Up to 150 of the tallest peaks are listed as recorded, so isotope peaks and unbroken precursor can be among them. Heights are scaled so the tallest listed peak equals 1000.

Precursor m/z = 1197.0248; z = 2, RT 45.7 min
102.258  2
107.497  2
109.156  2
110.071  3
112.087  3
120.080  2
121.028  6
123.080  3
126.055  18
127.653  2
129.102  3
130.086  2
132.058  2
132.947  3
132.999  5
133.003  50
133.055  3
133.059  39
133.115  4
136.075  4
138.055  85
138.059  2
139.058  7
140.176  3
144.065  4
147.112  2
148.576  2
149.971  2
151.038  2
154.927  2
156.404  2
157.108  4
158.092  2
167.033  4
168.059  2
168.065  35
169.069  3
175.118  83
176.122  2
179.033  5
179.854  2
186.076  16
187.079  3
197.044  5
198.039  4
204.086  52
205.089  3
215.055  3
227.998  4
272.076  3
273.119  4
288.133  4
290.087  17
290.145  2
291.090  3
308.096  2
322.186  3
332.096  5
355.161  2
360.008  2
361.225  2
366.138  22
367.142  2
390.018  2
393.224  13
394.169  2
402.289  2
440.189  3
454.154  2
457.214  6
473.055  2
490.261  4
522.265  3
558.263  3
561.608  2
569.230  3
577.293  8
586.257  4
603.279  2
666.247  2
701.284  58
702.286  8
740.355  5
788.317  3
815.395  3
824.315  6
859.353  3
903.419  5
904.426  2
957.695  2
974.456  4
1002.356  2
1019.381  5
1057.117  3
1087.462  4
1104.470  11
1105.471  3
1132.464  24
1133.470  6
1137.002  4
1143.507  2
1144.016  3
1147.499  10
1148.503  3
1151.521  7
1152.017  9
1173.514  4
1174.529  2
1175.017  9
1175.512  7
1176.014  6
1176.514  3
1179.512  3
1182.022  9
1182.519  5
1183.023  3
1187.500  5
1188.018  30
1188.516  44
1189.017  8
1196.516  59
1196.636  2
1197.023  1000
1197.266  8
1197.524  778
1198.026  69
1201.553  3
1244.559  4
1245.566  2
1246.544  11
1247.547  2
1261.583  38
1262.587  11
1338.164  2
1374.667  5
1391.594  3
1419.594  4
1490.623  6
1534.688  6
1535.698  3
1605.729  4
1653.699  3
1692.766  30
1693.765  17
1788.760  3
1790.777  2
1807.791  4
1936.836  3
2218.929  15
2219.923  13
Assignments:
- y1+, 175.118
- y2+, 290.145
- y4+, 490.261
- y5+, 577.293
- y6+, 740.355
- y7+, 903.419
- y8+, 974.456
- b4+, 273.119
- b6+, 558.263
- b11+, 1104.470
- b13+, 1419.594
- b14+, 1490.623
- b15+, 1653.699
- b20+, 2218.929
- y1-H2O+, 157.108
- y1-NH3+, 158.092
- a13+, 1391.594
- precursor-H2O++, 1188.018
- precursor++, 1197.023
- immonium R-NH3, 112.087
- immonium Y, 136.075
- y1+ M+1, 176.122
- y7+ M+1, 904.426
- b11+ M+1, 1105.471
- precursor-H2O++ M+1, 1188.516
- precursor-H2O++ M+2, 1189.017
- precursor++ M+1, 1197.524
- precursor++ M+2, 1198.026
- b20+ M+1, 2219.923
Top candidate: SGAGREDSAC[Carbamidomethyl]IPW[Dioxidation]AYYSTVDR [outside chance, 35%]
Precursor neutral mass: 2392.035 Da

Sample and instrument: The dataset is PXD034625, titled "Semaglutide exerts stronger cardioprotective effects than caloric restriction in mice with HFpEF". The sample comes from Mus musculus. Experimental condition: material: blood plasma. Proteins were proteolysed with trypsin. Peptide fragmentation: HCD.